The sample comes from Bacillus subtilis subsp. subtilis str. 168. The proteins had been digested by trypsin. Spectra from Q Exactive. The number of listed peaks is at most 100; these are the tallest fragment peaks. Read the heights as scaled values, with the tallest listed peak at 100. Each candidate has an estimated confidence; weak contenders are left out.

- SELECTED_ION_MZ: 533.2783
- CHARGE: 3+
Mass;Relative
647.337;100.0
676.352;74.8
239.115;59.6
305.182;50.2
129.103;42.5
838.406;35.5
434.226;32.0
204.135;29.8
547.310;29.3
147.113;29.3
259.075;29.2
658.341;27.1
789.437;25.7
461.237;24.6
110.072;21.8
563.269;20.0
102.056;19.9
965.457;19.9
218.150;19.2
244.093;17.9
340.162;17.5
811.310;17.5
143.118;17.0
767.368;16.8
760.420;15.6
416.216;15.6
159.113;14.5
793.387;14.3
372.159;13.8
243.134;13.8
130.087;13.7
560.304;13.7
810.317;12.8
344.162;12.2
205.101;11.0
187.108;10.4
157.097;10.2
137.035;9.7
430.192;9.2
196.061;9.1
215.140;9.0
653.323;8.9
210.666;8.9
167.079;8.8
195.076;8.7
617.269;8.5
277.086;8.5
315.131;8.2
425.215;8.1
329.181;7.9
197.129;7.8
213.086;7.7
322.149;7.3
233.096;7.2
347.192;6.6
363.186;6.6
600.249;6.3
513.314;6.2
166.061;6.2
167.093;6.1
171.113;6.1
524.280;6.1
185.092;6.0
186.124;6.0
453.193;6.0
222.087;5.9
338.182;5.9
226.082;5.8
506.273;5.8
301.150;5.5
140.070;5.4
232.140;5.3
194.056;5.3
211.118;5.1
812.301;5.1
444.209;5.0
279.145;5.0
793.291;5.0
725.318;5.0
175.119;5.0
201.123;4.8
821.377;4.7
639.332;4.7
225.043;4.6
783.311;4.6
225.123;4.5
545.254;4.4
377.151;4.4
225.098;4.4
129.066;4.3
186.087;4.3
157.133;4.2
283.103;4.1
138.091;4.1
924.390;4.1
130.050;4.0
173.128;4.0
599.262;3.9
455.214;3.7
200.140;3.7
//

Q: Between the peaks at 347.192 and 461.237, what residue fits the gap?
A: Here the gap is 114.045, a match for asparagine (N) with its residue mass of 114.043.

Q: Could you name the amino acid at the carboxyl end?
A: The residue is lysine (K).

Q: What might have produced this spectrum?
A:
* LSHSVENAISVNEAK: confident

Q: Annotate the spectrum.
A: {"imm. E": 102.056, "imm. H": 110.072, "y1-H2O": 129.103, "y1-NH3": 130.087, "y1": 147.113, "a2": 173.128, "y2-H2O": 200.140, "b2": 201.123, "y2": 218.150, "internal SVN": 301.150, "internal ENA": 315.131, "y3-H2O": 329.181, "b3": 338.182, "y3": 347.192, "b4": 425.215, "internal SVEN": 430.192, "y4-NH3": 444.209, "y4": 461.237, "b5-H2O": 506.273, "b5": 524.280, "y5": 560.304, "y6": 647.337, "b6": 653.323, "y7": 760.420, "b7": 767.368, "b8-NH3": 821.377, "b8": 838.406}

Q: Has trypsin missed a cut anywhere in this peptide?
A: No missed sites.